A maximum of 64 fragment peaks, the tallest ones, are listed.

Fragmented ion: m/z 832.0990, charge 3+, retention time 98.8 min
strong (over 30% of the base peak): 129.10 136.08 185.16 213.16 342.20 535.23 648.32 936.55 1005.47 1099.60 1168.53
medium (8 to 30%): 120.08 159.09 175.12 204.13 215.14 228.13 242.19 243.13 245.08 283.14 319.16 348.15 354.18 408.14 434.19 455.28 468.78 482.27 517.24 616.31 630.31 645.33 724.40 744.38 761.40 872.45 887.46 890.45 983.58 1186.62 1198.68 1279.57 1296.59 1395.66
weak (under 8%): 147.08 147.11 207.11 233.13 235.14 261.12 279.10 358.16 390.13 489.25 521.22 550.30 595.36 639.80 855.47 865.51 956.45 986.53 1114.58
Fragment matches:
- y1+ +K, 147.11
- y2+ +G, 204.13
- y3+ +D, 319.16
- y4+ +D, 434.19
- y5+ +T, 535.23
- y6+ +L, 648.32
- y7+ +I, 761.40
- y8+ +E, 890.45
- y9+ +D, 1005.47
- y10+ +Y, 1168.53
- y11+ +Q, 1296.59
- y12+ +V, 1395.66
- y17++, 956.45
- b2+ +VL, 213.16
- b3+ +E, 342.20
- b4+ +L, 455.28
- b8+, 865.51
- b9+ +A, 936.55
- b9++, 468.78
- b11+ +YV, 1198.68
- y1-H2O+, 129.10
- y6-H2O+, 630.31
- y7-NH3+, 744.38
- y11-NH3+, 1279.57
- y11-H2O++, 639.80
- a2+, 185.16
- int(LT), 215.14
- int(VQ), 228.13
- int(LK), 242.19
- int(LE), 243.13
- int(DE), 245.08
- int(YD), 279.10
- int(PGQ), 283.14
- int(PGQA), 354.18
- int(DEI), 358.16
- int(YDE-H2O), 390.13
- int(YDE), 408.14
- int(PGQAY), 517.24
- int(YDEI), 521.22
- int(PGQAYV), 616.31
- imm. Y, 136.08
Putative peptide: VLELKPGQAYVQYDEILTDDGK (0.90)
Monoisotopic mass: 2493.2639 Da; Error: +4.5 ppm; Intensity explained: 79%; Backbone bonds with an ion: 18 of 21; Neutral mass: 2493.275 Da

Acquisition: Origin (species): Marchantia polymorpha. Protein cleavage by trypsin. Run on Orbitrap Exploris 480, fragmented with HCD.